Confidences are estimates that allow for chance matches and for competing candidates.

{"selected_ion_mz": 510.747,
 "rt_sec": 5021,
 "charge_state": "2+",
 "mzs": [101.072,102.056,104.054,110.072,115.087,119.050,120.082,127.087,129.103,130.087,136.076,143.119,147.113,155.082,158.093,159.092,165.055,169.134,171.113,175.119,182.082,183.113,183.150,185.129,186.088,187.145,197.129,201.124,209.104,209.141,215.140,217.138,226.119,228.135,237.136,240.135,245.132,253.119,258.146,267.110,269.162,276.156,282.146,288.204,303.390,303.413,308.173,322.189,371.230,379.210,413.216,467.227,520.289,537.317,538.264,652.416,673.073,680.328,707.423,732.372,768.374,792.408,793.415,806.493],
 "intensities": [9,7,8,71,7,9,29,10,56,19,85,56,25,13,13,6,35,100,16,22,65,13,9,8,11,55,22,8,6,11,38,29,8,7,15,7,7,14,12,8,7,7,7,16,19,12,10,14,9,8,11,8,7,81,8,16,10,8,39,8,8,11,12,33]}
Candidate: LMGPPSANAY
Probability: 50%
Runners-up: something unlisted - 50%
Matched peaks:
y1: 182.082
y2: 253.119
b2: 245.132
b8: 768.374
a2: 217.138
imm(M): 104.054
imm(Y): 136.076

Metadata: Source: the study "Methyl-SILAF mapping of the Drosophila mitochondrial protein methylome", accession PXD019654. This one is from Drosophila melanogaster. Proteolysis: trypsin. The fragmentation method was HCD.